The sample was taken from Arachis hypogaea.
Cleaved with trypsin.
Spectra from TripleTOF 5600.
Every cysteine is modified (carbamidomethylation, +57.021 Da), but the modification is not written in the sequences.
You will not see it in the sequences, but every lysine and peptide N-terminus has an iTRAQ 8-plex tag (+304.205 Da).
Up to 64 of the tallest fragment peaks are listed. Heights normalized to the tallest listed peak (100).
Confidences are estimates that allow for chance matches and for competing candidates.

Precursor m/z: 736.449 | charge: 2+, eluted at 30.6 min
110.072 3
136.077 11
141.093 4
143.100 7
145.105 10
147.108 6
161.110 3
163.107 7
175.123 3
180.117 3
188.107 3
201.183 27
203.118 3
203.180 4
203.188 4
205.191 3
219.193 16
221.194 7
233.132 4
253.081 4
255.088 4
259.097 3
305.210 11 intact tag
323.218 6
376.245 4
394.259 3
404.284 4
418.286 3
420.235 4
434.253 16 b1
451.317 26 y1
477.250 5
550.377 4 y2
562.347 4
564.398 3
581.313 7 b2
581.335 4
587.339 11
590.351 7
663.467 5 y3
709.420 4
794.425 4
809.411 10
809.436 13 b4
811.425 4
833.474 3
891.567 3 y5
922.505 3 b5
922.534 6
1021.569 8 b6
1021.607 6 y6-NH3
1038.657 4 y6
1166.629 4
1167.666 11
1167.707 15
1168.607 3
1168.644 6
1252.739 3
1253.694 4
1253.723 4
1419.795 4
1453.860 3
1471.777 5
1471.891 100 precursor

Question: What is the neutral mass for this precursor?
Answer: Applying (m/z − 1.00728) × 2 yields 1470.883 Da.

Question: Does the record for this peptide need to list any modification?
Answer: No modifications to list.

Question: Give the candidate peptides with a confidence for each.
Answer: EFLDLVK 95%